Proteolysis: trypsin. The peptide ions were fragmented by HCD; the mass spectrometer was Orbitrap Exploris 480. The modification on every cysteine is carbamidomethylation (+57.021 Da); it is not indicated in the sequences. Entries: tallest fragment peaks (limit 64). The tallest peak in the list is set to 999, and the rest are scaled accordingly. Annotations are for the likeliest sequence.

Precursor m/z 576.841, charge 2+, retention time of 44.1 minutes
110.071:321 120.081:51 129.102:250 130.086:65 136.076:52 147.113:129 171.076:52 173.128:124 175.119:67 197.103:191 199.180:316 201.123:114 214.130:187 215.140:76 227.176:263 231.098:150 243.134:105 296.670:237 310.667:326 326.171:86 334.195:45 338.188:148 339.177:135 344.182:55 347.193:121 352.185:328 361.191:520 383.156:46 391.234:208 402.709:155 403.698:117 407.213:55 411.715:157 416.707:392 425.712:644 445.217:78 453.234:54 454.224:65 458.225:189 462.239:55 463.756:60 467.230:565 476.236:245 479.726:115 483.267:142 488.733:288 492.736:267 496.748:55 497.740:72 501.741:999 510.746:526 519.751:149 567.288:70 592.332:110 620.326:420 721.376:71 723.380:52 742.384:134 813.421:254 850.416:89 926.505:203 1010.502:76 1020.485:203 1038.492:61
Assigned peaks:
* 110.071 = imm H
* 199.180 = a2
* 227.176 = b2
* 813.421 = y9
* 129.102 = y1-H2O
* 926.505 = y10
* 742.384 = y8
* 147.113 = y1
* 567.288 = y6-NH3
* 130.086 = y1-NH3
* 463.756 = y10++
* 407.213 = y9++
Peptide: ILIAGTHSGVGK [0.90]
Modified residues: none; Molecular formula: C51H89N15O15; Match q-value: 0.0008; Residues the ladder does not order: G5-G11